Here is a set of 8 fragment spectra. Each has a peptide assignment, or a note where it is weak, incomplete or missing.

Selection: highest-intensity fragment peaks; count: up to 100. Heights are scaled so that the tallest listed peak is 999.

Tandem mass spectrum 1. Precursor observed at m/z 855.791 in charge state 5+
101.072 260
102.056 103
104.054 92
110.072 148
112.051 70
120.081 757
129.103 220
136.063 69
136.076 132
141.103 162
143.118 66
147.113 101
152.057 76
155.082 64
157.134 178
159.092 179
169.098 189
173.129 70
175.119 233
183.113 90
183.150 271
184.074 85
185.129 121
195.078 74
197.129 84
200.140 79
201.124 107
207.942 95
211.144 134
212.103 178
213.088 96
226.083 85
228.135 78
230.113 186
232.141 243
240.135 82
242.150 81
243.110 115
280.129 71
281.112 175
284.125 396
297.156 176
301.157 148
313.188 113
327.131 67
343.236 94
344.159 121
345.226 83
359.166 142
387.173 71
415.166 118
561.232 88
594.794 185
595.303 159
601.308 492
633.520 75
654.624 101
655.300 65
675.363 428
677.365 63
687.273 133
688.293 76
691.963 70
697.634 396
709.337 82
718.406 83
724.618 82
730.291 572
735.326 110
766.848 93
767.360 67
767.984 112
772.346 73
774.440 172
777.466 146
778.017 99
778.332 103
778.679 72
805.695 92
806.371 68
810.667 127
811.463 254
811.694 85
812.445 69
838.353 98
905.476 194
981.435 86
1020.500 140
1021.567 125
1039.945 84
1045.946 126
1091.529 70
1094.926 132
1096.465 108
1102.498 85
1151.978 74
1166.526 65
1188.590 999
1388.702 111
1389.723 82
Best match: RSDSDAAS(+79.97)RGPPTHDENGEEIQTQNISIPADMVGC(+57.02)IIGR at M+1, 45%; alternatively RSDSDAASRGPPT(+79.97)HDENGEEIQTQNISIPADMVGC(+57.02)IIGR at M+1, 20%; alternatively RSDS(+79.97)DAASRGPPTHDENGEEIQTQNISIPADMVGC(+57.02)IIGR at M+1, 15%
Same sequence; the site is what is uncertain.
Fragment ions (first sequence):
1188.590,y11+
730.291,b20+++
601.308,y5-NH3+
675.363,y6+
284.125,int. PAD
101.072,immonium Q
232.141,y2+
175.119,y1+
905.476,y8+
594.794,y11++
281.112,b5++
774.440,y7+
110.072,immonium H
301.157,y5-NH3++
359.166,b3+
1020.500,y9+
687.273,b19+++
1094.926,b20++
810.667,b22+++
1045.946,b20-H3PO4++
344.159,int. TQN
415.166,int. PADM
767.984,b21+++
1388.702,y13+
102.056,immonium E
766.848,b15-H3PO4++
104.054,immonium M
561.232,b5+
981.435,b19-H3PO4++
1102.498,b21-H3PO4++
345.226,y3+
709.337,b14-H3PO4++
1091.529,y10+
1166.526,b22-H3PO4++

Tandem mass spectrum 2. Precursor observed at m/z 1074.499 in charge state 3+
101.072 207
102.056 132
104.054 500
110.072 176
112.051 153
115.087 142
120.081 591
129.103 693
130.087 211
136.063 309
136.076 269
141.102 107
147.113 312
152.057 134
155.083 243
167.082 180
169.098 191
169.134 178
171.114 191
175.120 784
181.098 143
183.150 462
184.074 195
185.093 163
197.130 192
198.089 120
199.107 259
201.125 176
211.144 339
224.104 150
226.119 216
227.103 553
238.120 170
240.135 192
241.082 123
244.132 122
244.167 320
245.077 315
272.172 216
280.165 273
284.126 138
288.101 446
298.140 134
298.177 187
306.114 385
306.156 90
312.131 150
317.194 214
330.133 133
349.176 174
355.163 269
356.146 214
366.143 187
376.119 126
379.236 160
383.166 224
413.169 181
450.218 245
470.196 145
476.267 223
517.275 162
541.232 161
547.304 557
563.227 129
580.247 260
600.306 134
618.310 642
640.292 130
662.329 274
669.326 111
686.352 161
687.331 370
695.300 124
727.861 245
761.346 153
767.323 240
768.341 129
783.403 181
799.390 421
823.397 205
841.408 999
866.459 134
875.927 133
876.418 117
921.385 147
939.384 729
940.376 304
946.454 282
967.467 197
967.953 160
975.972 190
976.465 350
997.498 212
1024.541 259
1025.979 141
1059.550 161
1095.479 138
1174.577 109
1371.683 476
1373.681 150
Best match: SSMMPLSVTTPLPEEGPEQLGVPGS(+79.97)PATSDK at M+2, 85%
Fragment ions:
841.408,y9-H3PO4+
939.384,y9+
129.103,y1-H2O+
618.310,y6+
104.054,immonium M
288.101,b3-H2O+
306.114,b3+
687.331,y7-H3PO4+
147.113,y1+
280.165,int. PLS-H2O
355.163,int. PEQ
450.218,y4+
356.146,int. PEE
997.498,y11-H3PO4+
130.087,y1-NH3+
101.072,immonium Q
298.177,int. PLS
413.169,int. PEEG
349.176,y3+
921.385,y9-H2O+
470.196,y9++
1095.479,y11+
284.126,int. EGP
600.306,y6-H2O+
102.056,immonium E
244.132,y2-H2O+

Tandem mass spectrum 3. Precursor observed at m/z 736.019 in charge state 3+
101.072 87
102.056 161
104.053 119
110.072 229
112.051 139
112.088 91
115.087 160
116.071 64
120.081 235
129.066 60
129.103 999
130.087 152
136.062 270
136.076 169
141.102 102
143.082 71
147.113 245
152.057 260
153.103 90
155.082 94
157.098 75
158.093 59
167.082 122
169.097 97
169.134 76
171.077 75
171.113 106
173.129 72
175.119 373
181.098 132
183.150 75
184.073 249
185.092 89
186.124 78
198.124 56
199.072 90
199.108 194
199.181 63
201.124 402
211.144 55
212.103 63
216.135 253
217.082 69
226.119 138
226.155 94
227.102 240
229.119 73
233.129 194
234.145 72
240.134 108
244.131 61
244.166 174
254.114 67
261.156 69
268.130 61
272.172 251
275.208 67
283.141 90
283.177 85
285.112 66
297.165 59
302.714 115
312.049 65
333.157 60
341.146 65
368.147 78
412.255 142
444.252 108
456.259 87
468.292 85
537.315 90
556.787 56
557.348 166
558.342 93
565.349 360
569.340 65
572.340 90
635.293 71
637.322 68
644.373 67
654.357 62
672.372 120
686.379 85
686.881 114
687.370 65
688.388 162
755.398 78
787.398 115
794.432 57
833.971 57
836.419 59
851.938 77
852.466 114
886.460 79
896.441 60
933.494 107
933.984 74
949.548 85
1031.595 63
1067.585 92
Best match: NSNGC(+57.02)VGLSSS(+79.97)LPSSLPPVPR at M+1, 25%; alternatively NS(+79.97)NGC(+57.02)VGLSSSLPSSLPPVPR at M+1, 15%; alternatively NSNGC(+57.02)VGLS(+79.97)SSLPSSLPPVPR at M+1, 15%; alternatively NSNGC(+57.02)VGLSS(+79.97)SLPSSLPPVPR at M+1, 10%
Same sequence; the site is what is uncertain.
Fragment ions (first sequence):
175.119,y1+
565.349,y5+
272.172,y2+
184.073,b2-H2O+
787.398,y15++
112.088,immonium R-NH3
949.548,y9+
283.177,y5++
468.292,y4+
186.124,y3++
158.093,y1-NH3+

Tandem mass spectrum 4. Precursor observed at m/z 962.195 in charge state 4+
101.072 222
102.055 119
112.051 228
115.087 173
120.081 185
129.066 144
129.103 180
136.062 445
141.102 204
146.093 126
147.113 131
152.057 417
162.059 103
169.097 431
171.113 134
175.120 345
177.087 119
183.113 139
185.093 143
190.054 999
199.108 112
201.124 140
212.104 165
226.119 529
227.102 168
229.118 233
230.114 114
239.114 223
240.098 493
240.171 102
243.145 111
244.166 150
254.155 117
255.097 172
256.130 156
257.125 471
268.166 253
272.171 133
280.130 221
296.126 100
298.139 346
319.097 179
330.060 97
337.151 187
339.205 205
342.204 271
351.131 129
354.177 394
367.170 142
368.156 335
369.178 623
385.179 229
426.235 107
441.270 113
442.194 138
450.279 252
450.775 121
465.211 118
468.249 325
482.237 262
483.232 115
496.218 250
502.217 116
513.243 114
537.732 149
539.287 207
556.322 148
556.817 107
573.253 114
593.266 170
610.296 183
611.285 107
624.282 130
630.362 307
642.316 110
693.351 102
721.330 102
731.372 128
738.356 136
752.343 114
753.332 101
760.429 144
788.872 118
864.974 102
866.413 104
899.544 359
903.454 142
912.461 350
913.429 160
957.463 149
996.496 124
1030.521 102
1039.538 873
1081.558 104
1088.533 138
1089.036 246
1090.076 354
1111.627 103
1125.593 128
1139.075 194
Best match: not identified

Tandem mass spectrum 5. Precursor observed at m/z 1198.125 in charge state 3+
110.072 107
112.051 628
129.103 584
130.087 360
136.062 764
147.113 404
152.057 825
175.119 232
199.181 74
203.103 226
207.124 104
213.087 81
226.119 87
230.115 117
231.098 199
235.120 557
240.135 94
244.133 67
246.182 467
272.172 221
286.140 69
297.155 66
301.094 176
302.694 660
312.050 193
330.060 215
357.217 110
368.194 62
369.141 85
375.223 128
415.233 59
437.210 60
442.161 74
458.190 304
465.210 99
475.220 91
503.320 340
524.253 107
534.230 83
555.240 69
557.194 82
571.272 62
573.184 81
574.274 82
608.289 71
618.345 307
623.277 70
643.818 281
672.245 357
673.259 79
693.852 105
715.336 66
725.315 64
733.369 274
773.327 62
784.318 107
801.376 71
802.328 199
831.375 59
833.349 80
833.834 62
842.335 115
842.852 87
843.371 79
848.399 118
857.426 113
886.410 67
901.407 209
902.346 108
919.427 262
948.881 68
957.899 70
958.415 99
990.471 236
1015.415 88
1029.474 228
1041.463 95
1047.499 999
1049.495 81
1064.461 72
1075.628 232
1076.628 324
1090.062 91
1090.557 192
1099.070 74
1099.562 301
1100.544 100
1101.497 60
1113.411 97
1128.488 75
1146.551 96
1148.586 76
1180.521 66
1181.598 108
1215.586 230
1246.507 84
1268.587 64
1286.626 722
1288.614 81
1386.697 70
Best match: TEPHS(+79.97)GNVS(+79.97)EAGDLAS(+79.97)TTDVAS(+79.97)VGAADDDKEVK, 45%; alternatively TEPHS(+79.97)GNVS(+79.97)EAGDLAST(+79.97)TDVAS(+79.97)VGAADDDKEVK, 25%; alternatively TEPHS(+79.97)GNVS(+79.97)EAGDLASTT(+79.97)DVAS(+79.97)VGAADDDKEVK, 20%
Same sequence; the site is what is uncertain.
Fragment ions (first sequence):
1047.499,y10+
1286.626,y13-H3PO4+
129.103,y1-H2O+
246.182,y2+
147.113,y1+
130.087,y1-NH3+
672.245,b13-H3PO4++
503.320,y4+
618.345,y5+
643.818,y13-H3PO4++
733.369,y6+
919.427,y8+
990.471,y9+
1215.586,y12-H3PO4+
1029.474,y10-H2O+
203.103,a2+
231.098,b2+
375.223,y3+
848.399,y7+
357.217,y3-H2O+
902.346,b8+
110.072,immonium H
524.253,y10++
465.210,b4+
1146.551,y11+
534.230,b5-H3PO4+
213.087,b2-H2O+
573.184,int. PHS(+79.97)GN
801.376,y16-H3PO4++
608.289,y12-H3PO4++
286.140,int. GDL
831.375,y7-NH3+

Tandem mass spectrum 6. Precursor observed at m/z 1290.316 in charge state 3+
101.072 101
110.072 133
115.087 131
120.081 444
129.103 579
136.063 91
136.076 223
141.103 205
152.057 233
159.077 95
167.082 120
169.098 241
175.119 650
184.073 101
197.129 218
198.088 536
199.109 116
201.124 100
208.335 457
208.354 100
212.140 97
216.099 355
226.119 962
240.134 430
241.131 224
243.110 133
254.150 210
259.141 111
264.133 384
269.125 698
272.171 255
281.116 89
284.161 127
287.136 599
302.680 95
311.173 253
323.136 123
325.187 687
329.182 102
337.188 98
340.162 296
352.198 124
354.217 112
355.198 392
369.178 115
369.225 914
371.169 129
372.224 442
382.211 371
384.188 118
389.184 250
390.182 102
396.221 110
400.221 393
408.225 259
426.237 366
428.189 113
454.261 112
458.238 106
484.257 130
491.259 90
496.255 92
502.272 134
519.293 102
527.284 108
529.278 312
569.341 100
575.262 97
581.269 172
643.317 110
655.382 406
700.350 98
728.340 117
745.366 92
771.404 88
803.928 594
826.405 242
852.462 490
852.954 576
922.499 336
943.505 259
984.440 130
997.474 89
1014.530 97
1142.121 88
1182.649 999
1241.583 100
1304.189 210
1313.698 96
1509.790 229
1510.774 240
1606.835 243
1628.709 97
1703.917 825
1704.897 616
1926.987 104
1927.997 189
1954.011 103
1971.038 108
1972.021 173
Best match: AGSALFGGGANAGLPQVTTKPTS(+79.97)PPPTEPAAATTTSLPPR at M+2, 45%; alternatively AGSALFGGGANAGLPQVT(+79.97)TKPTSPPPTEPAAATTTSLPPR at M+2, 20%; alternatively AGSALFGGGANAGLPQVTT(+79.97)KPTSPPPTEPAAATTTSLPPR at M+2, 15%
Same sequence; the site is what is uncertain.
Fragment ions (first sequence):
1182.649,y12+
369.225,y3+
1703.917,y17+
269.125,b4-H2O+
325.187,int. PQV
175.119,y1+
287.136,b4+
803.928,y16++
198.088,b3-H2O+
852.462,y17++
120.081,immonium F
372.224,a5+
240.134,int. PAA
655.382,int. PQVTTK
400.221,b5+
382.211,b5-H2O+
426.237,int. PQVT
216.099,b3+
529.278,b6-H2O+
943.505,y9+
272.171,y2+
311.173,int. PAAA
1606.835,y16+
1509.790,y15+
243.110,int. GAN
352.198,y3-NH3+
369.178,int. EPAA
259.141,a4+
643.317,b8-H2O+
1971.038,y20-H3PO4+
527.284,int. PQVTT
329.182,int. QVT
101.072,a2+
569.341,y5+
700.350,b9-H2O+

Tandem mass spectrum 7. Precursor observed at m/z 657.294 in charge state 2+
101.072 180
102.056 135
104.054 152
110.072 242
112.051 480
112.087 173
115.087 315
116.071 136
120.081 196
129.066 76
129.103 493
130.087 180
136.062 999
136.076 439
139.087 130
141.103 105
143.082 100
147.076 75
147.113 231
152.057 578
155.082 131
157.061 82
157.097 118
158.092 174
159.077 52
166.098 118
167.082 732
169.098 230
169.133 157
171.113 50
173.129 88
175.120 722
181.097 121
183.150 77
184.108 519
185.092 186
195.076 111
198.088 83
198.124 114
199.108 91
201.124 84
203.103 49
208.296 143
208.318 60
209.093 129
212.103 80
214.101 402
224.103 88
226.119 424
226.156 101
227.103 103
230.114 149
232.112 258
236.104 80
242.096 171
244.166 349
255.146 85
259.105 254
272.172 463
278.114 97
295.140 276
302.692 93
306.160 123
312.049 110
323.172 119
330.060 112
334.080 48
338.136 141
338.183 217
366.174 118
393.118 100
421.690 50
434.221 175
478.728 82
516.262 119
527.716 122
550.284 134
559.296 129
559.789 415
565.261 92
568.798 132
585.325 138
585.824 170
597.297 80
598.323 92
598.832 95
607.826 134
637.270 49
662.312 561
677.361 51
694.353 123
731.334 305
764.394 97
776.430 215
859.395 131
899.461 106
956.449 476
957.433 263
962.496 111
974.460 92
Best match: PSS(+79.97)PTSYEIPR, 98%
Fragment ions:
167.082,b2-H2O+
175.120,y1+
272.172,y2+
136.076,immonium Y
185.092,b2+
158.092,y1-NH3+
112.087,immonium R-NH3
102.056,immonium E
516.262,y9-H3PO4++
157.097,a2+
962.496,y8+
764.394,y6+
255.146,y2-NH3+
677.361,y5+
334.080,b3-H2O+

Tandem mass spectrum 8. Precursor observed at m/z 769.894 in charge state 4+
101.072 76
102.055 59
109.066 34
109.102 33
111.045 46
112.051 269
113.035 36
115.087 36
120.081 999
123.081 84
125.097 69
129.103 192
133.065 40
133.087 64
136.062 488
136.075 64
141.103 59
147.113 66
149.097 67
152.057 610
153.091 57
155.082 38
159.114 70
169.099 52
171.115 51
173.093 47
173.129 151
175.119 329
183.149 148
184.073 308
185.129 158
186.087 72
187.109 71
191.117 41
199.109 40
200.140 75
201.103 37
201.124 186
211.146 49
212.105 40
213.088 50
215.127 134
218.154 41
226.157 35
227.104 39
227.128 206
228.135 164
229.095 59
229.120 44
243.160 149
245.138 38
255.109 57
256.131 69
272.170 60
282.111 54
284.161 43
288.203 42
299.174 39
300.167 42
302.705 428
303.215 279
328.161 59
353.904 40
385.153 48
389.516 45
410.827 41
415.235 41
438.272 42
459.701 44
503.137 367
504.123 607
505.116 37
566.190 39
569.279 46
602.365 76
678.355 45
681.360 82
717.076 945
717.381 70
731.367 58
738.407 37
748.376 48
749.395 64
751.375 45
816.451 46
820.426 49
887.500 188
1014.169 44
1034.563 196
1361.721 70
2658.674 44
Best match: SVS(+79.97)PDPIAANASLALNIGGNVFAVDALDKR at M+1, 70%; alternatively S(+79.97)VSPDPIAANASLALNIGGNVFAVDALDKR at M+1, 15%
Same sequence; the site is what is uncertain.
Fragment ions (first sequence):
120.081,immonium F
175.119,y1+
303.215,y2+
1034.563,y9+
887.500,y8+
228.135,int. IGG
681.360,y13++
602.365,y5+
187.109,b2+
717.381,y6+
1361.721,y13+
159.114,a2+
256.131,b3-H3PO4+
749.395,b8-H3PO4+
229.095,int. GGN
328.161,int. AANA
169.099,b2-H2O+
820.426,b9-H3PO4+
816.451,y7+
678.355,b7-H3PO4+
299.174,int. ALN
566.190,b5+

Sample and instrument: The sample comes from Neurospora crassa. Digestion protease: trypsin. Instrument: Q Exactive.